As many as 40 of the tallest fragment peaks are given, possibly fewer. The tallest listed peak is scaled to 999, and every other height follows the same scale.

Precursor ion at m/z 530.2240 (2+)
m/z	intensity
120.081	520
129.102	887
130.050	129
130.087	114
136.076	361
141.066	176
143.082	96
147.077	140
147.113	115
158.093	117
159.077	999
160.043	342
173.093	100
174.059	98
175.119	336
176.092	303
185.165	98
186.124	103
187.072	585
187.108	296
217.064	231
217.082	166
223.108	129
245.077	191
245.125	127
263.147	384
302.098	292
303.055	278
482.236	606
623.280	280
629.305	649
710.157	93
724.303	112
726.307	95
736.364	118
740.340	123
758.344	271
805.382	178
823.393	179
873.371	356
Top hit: DADEFGYSR
Confidence: 0.99
PTMs: none | Chemical formula: C45H62N12O18 | Theoretical neutral mass: 1058.4305 Da | Precursor mass error: +2.8 ppm | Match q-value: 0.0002 | Source protein: Staphylococcal nuclease domain-containing protein 1 (SND1, Q7KZF4) | Location: 902-910 | Organism: Homo sapiens | Precursor neutral mass: 1058.433 Da | Cleavage: one end was not made by the enzyme | Order not shown by the fragments: D1-A2, G6-S8
Ions assigned:
* 175.119 = y1
* 482.236 = y4
* 629.305 = y5
* 758.344 = y6
* 873.371 = y7
* 187.072 = b2
* 302.098 = b3
* 158.093 = y1-NH3
* 245.125 = y2-NH3
* 740.340 = y6-H2O
* 159.077 = a2
* 217.082 = internal DE-CO
* 245.077 = internal DE
* 120.081 = imm. F
* 136.076 = imm. Y

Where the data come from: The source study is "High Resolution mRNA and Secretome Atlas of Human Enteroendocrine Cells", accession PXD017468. Sample origin: Homo sapiens. Conditions of this sample: material: organoid conditioned medium; treatment: forskolin; dose: 10 µM; time: 24 h secretion after 5 days differentiation; extract: 10 kDa filtrate, endogenous peptides. Enzymatic digestion was performed using trypsin. Fragmentation was carried out by HCD, with Q Exactive HF as the instrument.